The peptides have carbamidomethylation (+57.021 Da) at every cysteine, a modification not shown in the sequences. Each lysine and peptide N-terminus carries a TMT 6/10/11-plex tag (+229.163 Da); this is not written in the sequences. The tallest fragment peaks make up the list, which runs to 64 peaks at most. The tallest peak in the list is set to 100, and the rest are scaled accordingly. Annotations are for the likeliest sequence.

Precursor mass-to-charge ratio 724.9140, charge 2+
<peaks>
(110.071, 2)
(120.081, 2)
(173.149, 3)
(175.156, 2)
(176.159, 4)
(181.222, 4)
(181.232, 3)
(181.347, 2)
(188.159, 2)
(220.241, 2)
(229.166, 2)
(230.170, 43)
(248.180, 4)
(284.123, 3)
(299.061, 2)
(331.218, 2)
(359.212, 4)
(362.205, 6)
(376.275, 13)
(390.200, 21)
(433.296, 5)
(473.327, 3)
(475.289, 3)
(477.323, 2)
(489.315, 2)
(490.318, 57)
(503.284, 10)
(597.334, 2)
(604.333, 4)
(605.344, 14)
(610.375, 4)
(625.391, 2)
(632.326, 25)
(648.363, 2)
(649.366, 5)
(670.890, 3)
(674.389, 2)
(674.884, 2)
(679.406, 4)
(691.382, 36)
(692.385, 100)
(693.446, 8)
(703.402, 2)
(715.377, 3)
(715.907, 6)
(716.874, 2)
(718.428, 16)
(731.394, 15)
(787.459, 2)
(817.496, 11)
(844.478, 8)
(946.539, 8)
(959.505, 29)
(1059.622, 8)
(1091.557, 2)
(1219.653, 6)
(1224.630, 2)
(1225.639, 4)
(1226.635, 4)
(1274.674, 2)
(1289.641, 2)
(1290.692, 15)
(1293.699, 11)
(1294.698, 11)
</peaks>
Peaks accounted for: y1 at 376.275 | y2 at 433.296 | y3 at 490.318 | y4 at 605.344 | y5 at 718.428 | y6 at 817.496 | y7 at 946.539 | y8 at 1059.622 | b1 at 390.200 | b2 at 503.284 | b3 at 632.326 | b4 at 731.394 | b5 at 844.478 | b6 at 959.505 | a1 at 362.205 | a2 at 475.289 | a3 at 604.333 | a4 at 703.402 | parent-H2O++ at 715.907 | tag ion at 230.170
Best match: CLEVLDGGK (confidence 99%)
PTMs: only the fixed ones; Chemical formula: C57[13C]8H111N13[15N]2O19S; Precursor mass error: +1.7 ppm; Matched intensity: 52%; Bonds covered: 8 of 8; Protein: Polyribonucleotide nucleotidyltransferase (pnp, A0ABX6NLN8); Location: 682-690; Species: Oceanidesulfovibrio marinus; Residues whose order the peaks leave open: none

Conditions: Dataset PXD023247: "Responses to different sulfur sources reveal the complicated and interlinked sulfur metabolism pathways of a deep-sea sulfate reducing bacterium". Sample organism: Oceanidesulfovibrio marinus. Conditions of this sample: run type: fraction series; strain: CS1; material: cells. The proteins were cleaved with trypsin. Instrument: Q Exactive Plus; fragmentation: HCD.